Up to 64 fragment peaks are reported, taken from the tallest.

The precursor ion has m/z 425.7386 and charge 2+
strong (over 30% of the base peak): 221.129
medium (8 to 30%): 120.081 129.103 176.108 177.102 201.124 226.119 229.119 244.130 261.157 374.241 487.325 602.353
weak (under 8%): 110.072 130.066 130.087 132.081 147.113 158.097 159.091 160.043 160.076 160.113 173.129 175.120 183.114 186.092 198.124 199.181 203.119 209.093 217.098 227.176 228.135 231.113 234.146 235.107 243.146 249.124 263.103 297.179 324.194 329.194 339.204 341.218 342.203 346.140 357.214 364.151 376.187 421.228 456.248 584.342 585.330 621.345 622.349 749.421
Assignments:
m/z 120.081: immonium F
m/z 129.103: y1-18
m/z 130.087: y1-17
m/z 147.113: y1
m/z 199.181: int. LL-28
m/z 201.124: int. DL-28
m/z 221.129: a2
m/z 227.176: int. LL
m/z 228.135: int. LN
m/z 229.119: int. DL
m/z 231.113: b2-18
m/z 235.107: int. FD-28
m/z 243.146: y2-18
m/z 244.130: y2-17
m/z 249.124: b2
m/z 261.157: y2
m/z 263.103: int. FD
m/z 341.218: int. LLN
m/z 342.203: int. DLL
m/z 346.140: b3-18
m/z 357.214: y3-17
m/z 364.151: b3
m/z 374.241: y3
m/z 376.187: int. FDL
m/z 456.248: int. DLLN
m/z 487.325: y4
m/z 584.342: y5-18
m/z 585.330: y5-17
m/z 602.353: y5
m/z 749.421: y6
Proposed peptide: TFDLLNK (almost certain, 99%)
Modifications: none | Calculated mass: 849.4596 Da | Protein match: Protein Aster-C (GRAMD1C, Q8IYS0) | Measured neutral mass: 849.463 Da | Order not shown by the fragments: none

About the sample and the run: Sample from Homo sapiens. Peptides were generated by digestion with trypsin. The data were collected using HCD fragmentation.